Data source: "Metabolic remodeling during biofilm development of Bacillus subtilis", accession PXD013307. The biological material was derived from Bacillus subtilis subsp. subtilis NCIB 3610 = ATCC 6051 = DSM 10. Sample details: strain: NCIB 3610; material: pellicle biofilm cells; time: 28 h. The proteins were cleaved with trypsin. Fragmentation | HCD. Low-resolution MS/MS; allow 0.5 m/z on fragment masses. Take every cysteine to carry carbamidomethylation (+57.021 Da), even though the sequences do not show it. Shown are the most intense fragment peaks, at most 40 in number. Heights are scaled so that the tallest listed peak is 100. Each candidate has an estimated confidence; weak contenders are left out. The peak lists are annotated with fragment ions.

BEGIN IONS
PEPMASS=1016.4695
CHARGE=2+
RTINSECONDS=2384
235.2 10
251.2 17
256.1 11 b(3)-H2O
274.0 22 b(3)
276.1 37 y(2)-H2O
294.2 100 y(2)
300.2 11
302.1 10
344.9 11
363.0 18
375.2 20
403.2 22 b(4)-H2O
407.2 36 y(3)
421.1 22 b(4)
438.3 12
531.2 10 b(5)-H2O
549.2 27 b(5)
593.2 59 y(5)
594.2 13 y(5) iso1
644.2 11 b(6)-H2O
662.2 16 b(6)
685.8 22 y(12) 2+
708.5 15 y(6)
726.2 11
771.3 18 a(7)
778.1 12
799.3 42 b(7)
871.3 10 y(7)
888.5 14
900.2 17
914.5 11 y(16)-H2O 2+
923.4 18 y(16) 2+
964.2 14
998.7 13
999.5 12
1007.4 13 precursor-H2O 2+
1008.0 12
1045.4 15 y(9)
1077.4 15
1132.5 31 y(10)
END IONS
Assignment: ADSFQLHTSSSYDGEIFK
Conf.: 0.99
Modified residues: none
Calculated monoisotopic mass: 2030.9222 Da
Bonds covered: 13 of 17
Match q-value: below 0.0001
Protein match: Fe(3+)-citrate-binding protein YfmC (yfmC, O34348)
Residues: 206-223
Protein's organism: Bacillus subtilis
Precursor neutral mass: 2030.924 Da